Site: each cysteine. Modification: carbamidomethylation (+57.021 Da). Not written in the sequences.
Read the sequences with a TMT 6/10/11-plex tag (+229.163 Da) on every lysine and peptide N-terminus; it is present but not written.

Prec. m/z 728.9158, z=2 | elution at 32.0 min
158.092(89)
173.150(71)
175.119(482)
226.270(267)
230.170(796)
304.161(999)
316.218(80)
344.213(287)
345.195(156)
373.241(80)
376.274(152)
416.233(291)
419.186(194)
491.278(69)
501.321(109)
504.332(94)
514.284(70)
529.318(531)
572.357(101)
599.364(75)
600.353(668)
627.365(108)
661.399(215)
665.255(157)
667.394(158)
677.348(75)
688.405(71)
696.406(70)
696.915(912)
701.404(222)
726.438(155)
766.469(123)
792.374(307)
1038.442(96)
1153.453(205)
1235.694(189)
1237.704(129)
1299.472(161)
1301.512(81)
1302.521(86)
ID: M[Oxidation]NSIVYQK
Conf.: 90%
Not ruled out: none close
PTMs: oxidation on M1
Precursor error: +0.6 ppm
Bond coverage: 4 of 7
Protein match: Protein PRRC2C (PRRC2C, Q9Y520)
Residues whose order the peaks leave open: M1-I4
Fragment annotation:
- 230.170: intact tag
- 376.274: y1
- 504.332: y2
- 514.284: b3-CH4SO
- 627.365: b4-CH4SO
- 667.394: y3
- 696.915: parent-CH4SO²⁺
- 726.438: b5-CH4SO
- 766.469: y4

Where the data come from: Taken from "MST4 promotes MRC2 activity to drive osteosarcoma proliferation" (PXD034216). Taxonomy: Homo sapiens. The sample: strain: SaOS-2; material: osteosarcoma cells; tmt mix: MST4 overexpression and empty vector control, three replicates each. Proteolysis: trypsin. The spectra come from Orbitrap Fusion, and fragmentation was by HCD.